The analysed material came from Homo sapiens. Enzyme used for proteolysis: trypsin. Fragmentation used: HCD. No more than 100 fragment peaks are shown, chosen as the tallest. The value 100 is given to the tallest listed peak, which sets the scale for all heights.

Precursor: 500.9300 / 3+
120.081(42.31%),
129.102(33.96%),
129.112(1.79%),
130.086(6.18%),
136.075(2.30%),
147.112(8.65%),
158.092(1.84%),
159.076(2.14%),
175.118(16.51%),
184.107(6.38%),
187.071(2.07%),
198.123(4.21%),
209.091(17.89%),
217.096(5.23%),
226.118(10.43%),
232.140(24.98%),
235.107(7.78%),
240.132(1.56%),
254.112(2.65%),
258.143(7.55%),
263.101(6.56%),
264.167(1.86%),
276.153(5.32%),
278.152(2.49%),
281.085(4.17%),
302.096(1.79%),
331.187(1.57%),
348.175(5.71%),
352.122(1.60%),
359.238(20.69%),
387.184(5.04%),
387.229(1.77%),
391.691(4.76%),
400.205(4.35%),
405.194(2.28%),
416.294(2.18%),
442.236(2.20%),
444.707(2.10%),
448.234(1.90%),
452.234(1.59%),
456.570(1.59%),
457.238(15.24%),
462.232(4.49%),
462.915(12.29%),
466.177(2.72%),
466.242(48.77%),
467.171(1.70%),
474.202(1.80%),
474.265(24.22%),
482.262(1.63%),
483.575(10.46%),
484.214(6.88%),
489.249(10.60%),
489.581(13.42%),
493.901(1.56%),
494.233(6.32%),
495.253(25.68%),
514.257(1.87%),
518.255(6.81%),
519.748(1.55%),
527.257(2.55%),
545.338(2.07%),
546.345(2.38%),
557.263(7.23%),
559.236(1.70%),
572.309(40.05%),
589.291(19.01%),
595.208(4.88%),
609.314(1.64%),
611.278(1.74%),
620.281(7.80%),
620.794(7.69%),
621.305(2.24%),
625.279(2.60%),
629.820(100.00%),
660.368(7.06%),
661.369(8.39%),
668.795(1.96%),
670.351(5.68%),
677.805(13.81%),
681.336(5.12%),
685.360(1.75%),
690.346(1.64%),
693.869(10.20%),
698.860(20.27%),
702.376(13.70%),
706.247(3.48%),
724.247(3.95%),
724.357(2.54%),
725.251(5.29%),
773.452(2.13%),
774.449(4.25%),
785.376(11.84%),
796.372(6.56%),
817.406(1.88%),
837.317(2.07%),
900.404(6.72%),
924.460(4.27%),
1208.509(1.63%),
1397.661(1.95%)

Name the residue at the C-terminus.
R = arginine.

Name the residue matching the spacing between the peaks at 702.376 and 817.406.
The match is aspartate (D): gap 115.030, residue mass 115.027.

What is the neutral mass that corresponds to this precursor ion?
Applying (m/z − 1.00728) × 3 yields 1499.768 Da.

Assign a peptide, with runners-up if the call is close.
NKDGRLDLN(deam)DLAR
How sure: high, 99%

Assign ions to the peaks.
imm(R) at 129.112; y1-NH3+ at 158.092; y1+ at 175.118; b2-NH3+ at 226.118; y3+ at 359.238; b7-NH3++ at 391.691; b7++ at 400.205; internal-DGRL at 442.236; b8-NH3++ at 448.234; y4-NH3+ at 457.238; y12+++ at 462.915; y4+ at 474.265; prec-NH3+++ at 495.253; b9++ at 514.257; y10++ at 572.309; y5+ at 589.291; y11-NH3++ at 621.305; y11++ at 629.820; y12++ at 693.869; y6+ at 702.376; y7+ at 817.406